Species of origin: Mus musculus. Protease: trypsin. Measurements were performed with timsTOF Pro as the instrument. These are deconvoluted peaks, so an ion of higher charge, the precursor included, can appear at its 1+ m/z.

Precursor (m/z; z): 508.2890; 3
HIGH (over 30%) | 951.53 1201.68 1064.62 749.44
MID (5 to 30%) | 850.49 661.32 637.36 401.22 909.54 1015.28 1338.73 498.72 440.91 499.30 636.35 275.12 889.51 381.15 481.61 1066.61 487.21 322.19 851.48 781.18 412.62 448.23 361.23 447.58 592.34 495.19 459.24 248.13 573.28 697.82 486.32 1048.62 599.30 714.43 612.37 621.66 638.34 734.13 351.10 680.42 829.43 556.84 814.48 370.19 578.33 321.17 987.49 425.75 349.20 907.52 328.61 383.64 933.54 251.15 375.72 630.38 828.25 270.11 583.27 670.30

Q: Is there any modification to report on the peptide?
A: No modifications to list.

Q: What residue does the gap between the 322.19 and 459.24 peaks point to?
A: Difference 137.05, in line with histidine (H) (residue mass 137.06).

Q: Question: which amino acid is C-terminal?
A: The residue is histidine (H).

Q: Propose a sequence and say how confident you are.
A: ALHHITTLLRPGGH
Match probability: 99%

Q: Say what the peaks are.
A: y9 (951.53), y11 (1201.68), y10 (1064.62), y7 (749.44), y8 (850.49), y12 (1338.73), y6 (636.35), b3 (322.19), y11-H2O^2 (592.34), b4 (459.24), y8^2 (425.75), y9-H2O (933.54)

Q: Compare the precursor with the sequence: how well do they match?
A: The calculated m/z is 508.2916, so the error is -5.0 ppm.

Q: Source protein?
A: Phenylethanolamine N-methyltransferase (Pnmt, P40935), residues 208 to 221.

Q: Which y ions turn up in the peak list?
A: y6, y7, y8, y9, y10, y11 and y12.

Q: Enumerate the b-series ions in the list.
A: b3 and b4.